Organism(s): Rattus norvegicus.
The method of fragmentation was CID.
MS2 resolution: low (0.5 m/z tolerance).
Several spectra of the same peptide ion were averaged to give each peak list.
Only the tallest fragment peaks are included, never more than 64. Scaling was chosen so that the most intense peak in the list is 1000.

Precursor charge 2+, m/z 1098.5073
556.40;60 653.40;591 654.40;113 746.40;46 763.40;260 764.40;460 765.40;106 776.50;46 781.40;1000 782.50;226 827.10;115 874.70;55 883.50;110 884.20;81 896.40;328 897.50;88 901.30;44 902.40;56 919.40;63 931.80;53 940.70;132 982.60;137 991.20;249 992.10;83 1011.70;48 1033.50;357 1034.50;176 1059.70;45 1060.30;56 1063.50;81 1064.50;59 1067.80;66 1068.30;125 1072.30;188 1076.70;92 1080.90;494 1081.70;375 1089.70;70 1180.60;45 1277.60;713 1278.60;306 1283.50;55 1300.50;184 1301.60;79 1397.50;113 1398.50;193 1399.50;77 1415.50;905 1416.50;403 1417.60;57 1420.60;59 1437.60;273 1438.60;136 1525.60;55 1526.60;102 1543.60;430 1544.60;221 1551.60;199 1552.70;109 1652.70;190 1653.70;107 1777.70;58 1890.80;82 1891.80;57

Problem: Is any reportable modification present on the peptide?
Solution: Yes. To be listed: carbamidomethylation on C8.

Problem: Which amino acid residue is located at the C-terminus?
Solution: Residue: arginine (R).

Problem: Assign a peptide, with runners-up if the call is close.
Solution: SQTNLTNC[Carbamidomethyl]PFHDQPHLMR (confidence 99%)

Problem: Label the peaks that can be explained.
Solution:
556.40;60 [y4] 653.40;591 [y5] 654.40;113 [y5 13C] 746.40;46 [?] 763.40;260 [y6-H2O] 764.40;460 [?] 765.40;106 [?] 776.50;46 [y12 2+] 781.40;1000 [y6] 782.50;226 [y6 13C] 827.10;115 [y13 2+] 874.70;55 [?] 883.50;110 [y14 2+] 884.20;81 [?] 896.40;328 [y7] 897.50;88 [y7 13C] 901.30;44 [b8-H2O] 902.40;56 [b8-NH3] 919.40;63 [b8] 931.80;53 [?] 940.70;132 [y15 2+] 982.60;137 [?] 991.20;249 [y16 2+] 992.10;83 [?] 1011.70;48 [?] 1033.50;357 [y8] 1034.50;176 [y8 13C] 1059.70;45 [?] 1060.30;56 [?] 1063.50;81 [?] 1064.50;59 [?] 1067.80;66 [?] 1068.30;125 [?] 1072.30;188 [?] 1076.70;92 [?] 1080.90;494 [?] 1081.70;375 [?] 1089.70;70 [precursor-H2O 2+] 1180.60;45 [y9] 1277.60;713 [y10] 1278.60;306 [y10 13C] 1283.50;55 [b11-NH3] 1300.50;184 [b11] 1301.60;79 [b11 13C] 1397.50;113 [b12-H2O] 1398.50;193 [b12-NH3] 1399.50;77 [b12-NH3 13C] 1415.50;905 [b12] 1416.50;403 [b12 13C] 1417.60;57 [?] 1420.60;59 [y11-NH3] 1437.60;273 [y11] 1438.60;136 [y11 13C] 1525.60;55 [b13-H2O] 1526.60;102 [b13-NH3] 1543.60;430 [b13] 1544.60;221 [b13 13C] 1551.60;199 [y12] 1552.70;109 [y12 13C] 1652.70;190 [y13] 1653.70;107 [y13 13C] 1777.70;58 [b15] 1890.80;82 [b16] 1891.80;57 [b16 13C]

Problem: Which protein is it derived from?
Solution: Cystatin-C (Cst3, P14841), residues 96 to 113.